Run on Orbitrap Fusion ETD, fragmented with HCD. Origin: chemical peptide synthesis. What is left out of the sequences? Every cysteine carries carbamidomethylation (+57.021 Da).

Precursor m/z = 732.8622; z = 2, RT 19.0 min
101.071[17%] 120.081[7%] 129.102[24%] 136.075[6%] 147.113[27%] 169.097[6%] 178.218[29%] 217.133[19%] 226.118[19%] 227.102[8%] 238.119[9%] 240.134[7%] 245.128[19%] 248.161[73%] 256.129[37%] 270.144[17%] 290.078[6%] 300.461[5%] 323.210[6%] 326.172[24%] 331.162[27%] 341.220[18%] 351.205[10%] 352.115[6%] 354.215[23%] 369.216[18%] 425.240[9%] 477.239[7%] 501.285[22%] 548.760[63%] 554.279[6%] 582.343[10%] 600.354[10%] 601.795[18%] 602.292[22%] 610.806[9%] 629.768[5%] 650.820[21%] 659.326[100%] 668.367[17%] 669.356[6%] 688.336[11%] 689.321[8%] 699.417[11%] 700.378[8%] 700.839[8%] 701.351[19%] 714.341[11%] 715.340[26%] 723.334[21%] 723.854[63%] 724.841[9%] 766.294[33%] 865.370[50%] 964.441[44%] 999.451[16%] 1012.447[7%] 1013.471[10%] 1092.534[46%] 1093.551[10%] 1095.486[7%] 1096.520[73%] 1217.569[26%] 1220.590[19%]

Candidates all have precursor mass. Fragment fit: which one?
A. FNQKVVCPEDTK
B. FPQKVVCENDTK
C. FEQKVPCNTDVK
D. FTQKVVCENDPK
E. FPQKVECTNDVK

B.

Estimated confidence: 0.99
Ion assignments: 101.071 is Q immonium | 120.081 is F immonium | 129.102 is y1-H2O | 147.113 is y1 | 217.133 is a2 | 226.118 is internal PQ | 245.128 is b2 | 248.161 is y2 | 290.078 is internal CE | 354.215 is internal PQK | 501.285 is b4 | 582.343 is b5-H2O | 600.354 is b5 | 601.795 is y10-H2O²⁺ | 602.292 is y10-NH3²⁺ | 610.806 is y10²⁺ | 659.326 is y11²⁺ | 699.417 is b6 | 723.854 is parent-H2O²⁺ | 766.294 is y6 | 865.370 is y7 | 964.441 is y8 | 1092.534 is y9 | 1093.551 is y9 isotope | 1217.569 is b10 | 1220.590 is y10